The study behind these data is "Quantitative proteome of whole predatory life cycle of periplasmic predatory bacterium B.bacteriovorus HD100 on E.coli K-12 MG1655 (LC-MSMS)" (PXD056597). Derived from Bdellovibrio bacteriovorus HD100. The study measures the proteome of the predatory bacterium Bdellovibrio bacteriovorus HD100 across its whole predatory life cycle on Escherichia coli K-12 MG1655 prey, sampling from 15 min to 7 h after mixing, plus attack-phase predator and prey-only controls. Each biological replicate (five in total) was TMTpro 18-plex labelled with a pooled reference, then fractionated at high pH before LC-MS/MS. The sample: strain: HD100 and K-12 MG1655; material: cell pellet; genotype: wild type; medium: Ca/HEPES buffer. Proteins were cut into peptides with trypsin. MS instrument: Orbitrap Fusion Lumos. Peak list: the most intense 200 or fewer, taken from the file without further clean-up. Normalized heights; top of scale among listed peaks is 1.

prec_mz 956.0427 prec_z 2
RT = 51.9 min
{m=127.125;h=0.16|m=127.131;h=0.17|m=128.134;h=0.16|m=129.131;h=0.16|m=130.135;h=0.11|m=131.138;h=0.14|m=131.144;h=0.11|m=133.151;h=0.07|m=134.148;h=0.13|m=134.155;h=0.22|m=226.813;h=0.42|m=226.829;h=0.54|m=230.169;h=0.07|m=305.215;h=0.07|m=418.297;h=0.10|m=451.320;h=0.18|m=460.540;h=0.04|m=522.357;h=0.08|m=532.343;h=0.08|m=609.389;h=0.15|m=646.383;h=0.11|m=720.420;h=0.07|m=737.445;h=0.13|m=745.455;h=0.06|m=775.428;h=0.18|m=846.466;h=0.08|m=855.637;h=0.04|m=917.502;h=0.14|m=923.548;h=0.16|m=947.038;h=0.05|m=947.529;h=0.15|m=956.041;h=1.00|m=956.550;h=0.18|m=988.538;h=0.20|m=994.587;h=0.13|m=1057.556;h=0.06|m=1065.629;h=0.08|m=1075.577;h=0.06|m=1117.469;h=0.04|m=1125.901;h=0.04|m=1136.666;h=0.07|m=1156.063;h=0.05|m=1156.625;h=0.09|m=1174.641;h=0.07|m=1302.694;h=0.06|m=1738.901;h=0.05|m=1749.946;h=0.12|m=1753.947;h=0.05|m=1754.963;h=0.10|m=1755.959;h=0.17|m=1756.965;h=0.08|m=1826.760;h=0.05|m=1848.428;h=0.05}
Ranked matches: {"(tmtpro)-LNNEAAASVQSAK(tmtpro)": "99%"}
Mods: a TMTpro tag on the N-terminus and a TMTpro tag on K13
Molecular formula: C69[13C]14H141N19[15N]4O27
Mass error: -0.5 ppm
Bond coverage: 12 of 12
From protein: Uncharacterized protein (Bd3702, Q6MH56)
Species: Bdellovibrio bacteriovorus
Peaks accounted for: 127.125: reporter ion; 127.131: reporter ion; 128.134: reporter ion; 129.131: reporter ion; 130.135: reporter ion; 131.138: reporter ion; 131.144: reporter ion; 133.151: reporter ion; 134.148: reporter ion; 134.155: reporter ion; 305.215: intact tag; 418.297: b1; 451.320: y1; 522.357: y2; 532.343: b2; 609.389: y3; 646.383: b3; 720.420: y4-NH3; 737.445: y4; 775.428: b4; 846.466: b5; 917.502: b6; 923.548: y6; 947.038: precursor-H2O 2+; 947.529: precursor-NH3 2+; 956.041: precursor 2+; 956.550: precursor 2+ iso1; 988.538: b7; 994.587: y7; 1057.556: b8-H2O; 1065.629: y8; 1075.577: b8; 1136.666: y9; 1156.625: b9-H2O; 1174.641: b9; 1302.694: b10